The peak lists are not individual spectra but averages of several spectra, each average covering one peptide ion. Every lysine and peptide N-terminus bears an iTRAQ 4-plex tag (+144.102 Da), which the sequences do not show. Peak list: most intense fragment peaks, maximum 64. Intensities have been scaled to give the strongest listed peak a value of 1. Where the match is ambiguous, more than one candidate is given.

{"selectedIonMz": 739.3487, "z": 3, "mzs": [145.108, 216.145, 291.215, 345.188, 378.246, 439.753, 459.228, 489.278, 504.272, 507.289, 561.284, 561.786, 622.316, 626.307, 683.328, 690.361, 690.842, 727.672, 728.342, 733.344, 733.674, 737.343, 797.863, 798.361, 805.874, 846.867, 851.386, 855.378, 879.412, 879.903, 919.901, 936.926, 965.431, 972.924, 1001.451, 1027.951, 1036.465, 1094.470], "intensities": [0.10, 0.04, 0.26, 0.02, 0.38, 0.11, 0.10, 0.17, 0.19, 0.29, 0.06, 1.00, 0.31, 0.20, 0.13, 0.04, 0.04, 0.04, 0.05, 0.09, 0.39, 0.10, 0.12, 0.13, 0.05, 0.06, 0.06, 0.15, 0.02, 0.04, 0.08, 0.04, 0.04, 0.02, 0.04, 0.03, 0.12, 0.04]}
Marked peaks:
561.786	b(7)(2+)
733.674	parent-NH3(3+)
378.246	y(2)
622.316	y(4)
507.289	y(3)
291.215	y(1)
626.307	b(8)(2+)
504.272	b(6)(2+)
489.278	y(3)-H2O
855.378	b(12)(2+)
683.328	b(9)(2+)
798.361	b(11)(2+) iso1
797.863	b(11)(2+)
439.753	b(5)(2+)
459.228	b(3)
737.343	y(5)
145.108	tag ion
733.344	parent-H2O(3+)
919.901	b(13)(2+)
851.386	y(6)
846.867	b(12)-NH3(2+)
805.874	y(11)(2+)
1094.470	y(8)
965.431	y(7)
216.145	b(1)
879.903	y(12)(2+) iso1
345.188	b(2)
879.412	y(12)(2+)
Assignment: AENFKEDENNDDESK (prob. 99%)
Modified residues: only the fixed ones
Calculated mass: 2215.0242 Da
Explained intensity: 90%
Backbone bonds with an ion: 14 of 14
Order not shown by the fragments: none

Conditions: The sample was taken from Plasmodium falciparum. Frag. method: HCD.